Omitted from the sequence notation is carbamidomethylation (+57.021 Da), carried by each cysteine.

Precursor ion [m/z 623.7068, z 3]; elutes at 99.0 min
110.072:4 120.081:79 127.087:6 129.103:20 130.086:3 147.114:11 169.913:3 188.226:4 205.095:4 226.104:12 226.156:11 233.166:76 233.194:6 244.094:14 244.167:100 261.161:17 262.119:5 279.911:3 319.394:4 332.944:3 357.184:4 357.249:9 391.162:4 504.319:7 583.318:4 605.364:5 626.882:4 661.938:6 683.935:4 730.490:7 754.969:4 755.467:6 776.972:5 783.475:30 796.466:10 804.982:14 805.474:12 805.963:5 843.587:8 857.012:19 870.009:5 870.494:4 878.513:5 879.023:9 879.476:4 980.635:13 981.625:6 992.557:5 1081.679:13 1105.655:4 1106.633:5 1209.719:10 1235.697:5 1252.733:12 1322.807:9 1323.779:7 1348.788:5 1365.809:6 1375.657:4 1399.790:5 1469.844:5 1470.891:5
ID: unassigned
Measured neutral mass: 1868.099 Da

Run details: Species in the dataset: Anolis carolinensis and Pogona vitticeps. Peptides were generated by digestion with trypsin. Which instrument and fragmentation? Orbitrap Exploris 480 and HCD.